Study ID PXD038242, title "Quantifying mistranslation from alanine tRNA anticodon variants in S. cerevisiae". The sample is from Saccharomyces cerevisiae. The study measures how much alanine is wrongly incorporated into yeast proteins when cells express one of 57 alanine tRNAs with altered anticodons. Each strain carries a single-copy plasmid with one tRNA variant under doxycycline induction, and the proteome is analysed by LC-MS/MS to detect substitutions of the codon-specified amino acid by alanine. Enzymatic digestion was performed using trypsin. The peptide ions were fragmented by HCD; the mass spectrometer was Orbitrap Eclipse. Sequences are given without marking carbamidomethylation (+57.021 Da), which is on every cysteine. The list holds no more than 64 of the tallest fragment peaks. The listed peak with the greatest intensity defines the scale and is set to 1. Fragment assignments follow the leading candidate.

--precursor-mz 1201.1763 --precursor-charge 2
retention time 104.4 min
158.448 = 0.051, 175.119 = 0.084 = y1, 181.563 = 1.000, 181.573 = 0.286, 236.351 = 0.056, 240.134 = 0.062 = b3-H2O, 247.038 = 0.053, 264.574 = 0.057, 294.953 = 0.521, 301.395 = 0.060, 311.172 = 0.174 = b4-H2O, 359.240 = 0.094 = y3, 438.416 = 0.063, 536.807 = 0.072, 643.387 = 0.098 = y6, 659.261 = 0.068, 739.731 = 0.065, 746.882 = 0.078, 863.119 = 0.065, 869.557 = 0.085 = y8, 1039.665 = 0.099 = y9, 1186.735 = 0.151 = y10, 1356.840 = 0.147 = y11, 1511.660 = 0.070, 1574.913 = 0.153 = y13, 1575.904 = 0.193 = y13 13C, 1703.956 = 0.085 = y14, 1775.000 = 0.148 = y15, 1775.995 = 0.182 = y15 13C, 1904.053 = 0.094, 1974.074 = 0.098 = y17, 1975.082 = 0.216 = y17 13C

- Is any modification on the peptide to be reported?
  Yes - acetylation on K12 and acetylation on K14.

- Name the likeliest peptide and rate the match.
  GLSAVAQAESMK(ac)FK(ac)LLNGLAIR
Certainty: 0.90

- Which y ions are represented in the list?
  y1, y3, y6, y8, y9, y10, y11, y13, y14, y15 and y17.

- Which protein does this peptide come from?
  Small ribosomal subunit protein uS3 (RPS3, P05750), residues 95 to 116.

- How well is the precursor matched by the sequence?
  Since the calculated m/z is 1201.1672, the error works out to +7.6 ppm.